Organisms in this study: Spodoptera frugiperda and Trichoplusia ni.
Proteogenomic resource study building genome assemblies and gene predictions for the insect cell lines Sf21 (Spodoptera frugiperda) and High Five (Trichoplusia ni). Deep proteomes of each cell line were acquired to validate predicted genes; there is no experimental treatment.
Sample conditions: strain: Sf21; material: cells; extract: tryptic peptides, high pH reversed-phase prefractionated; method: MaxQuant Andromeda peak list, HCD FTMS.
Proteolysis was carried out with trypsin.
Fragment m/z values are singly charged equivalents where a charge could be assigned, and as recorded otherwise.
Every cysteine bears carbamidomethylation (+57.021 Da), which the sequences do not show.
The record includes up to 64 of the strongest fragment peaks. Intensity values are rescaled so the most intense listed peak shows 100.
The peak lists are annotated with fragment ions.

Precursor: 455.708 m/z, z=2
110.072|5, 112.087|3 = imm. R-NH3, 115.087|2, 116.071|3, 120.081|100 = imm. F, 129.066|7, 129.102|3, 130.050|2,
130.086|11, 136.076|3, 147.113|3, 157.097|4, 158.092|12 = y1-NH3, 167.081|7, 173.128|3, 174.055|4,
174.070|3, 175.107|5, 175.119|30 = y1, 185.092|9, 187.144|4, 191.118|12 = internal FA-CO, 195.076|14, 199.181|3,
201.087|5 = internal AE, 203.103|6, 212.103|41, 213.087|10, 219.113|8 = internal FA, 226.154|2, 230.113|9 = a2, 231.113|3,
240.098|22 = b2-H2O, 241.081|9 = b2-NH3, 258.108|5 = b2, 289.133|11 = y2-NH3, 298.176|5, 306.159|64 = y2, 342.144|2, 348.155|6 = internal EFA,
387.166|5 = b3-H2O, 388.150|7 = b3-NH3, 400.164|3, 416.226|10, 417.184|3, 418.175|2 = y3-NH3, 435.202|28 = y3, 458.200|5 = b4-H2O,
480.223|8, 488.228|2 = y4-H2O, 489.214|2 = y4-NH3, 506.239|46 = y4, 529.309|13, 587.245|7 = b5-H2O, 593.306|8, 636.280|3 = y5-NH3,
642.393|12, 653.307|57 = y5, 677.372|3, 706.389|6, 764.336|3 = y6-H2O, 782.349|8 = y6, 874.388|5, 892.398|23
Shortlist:
  QEFAEMR (firm)
Modifications: none; Chemical formula: C38H59N11O13S; Calculated mass: 909.4015 Da; Cleavages seen: 6 of 6